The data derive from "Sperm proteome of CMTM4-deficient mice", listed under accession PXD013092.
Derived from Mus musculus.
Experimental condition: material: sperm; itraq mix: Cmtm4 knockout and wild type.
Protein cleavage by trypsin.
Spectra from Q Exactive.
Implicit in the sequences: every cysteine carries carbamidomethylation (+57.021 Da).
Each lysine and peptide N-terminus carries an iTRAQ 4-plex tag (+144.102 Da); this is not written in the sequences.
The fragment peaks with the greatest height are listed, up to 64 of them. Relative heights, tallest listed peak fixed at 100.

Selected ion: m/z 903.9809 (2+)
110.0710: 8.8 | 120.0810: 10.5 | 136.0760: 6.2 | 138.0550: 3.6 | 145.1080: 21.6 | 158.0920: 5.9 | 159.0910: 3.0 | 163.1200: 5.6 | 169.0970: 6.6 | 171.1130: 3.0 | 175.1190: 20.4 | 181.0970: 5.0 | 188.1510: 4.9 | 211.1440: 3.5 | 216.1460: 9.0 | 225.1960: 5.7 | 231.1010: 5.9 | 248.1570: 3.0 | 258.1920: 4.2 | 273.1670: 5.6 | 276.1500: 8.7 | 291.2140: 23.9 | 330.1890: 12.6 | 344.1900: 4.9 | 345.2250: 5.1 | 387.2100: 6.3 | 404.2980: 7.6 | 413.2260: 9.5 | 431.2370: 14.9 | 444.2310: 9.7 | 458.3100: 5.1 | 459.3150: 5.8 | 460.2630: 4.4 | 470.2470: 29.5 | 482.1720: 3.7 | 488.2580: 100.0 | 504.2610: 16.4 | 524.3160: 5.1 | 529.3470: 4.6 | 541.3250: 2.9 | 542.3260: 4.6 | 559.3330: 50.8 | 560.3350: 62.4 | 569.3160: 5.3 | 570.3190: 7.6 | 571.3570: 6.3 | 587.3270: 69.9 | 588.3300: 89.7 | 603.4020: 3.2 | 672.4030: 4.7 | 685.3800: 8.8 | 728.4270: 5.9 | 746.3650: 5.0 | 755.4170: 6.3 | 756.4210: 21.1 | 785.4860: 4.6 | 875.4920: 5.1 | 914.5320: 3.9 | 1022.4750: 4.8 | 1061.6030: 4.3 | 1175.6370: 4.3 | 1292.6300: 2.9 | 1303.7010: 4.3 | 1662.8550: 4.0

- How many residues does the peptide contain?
  14 residues.

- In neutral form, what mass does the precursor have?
  Subtract 1.00728 from the m/z and multiply the result by 2: 1805.947 Da.

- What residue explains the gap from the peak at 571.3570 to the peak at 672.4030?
  The residue matching the gap of 101.0460 is threonine (T), residue mass 101.0477.

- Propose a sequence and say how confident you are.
  1) MLDQNFEITPISVR [high, 99%]

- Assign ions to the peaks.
  y10++ 588.3300, cleaved tag 145.1080, y1 175.1190, b3 504.2610, imm(F) 120.0810, b1 276.1500, y5 571.3570, y1-NH3 158.0920, b5 746.3650, y3-NH3 344.1900, b7 1022.4750, y6 672.4030, y7 785.4860, y11 1303.7010, y10 1175.6370, y9 1061.6030, y8 914.5320, a1 248.1570

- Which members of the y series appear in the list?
  y1, y5, y6, y7, y8, y9, y10 and y11.

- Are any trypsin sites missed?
  None.

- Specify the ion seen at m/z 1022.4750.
  mz=1022.4750; ion=b7; description=the first 7 residues (MLDQNFE), charge 1+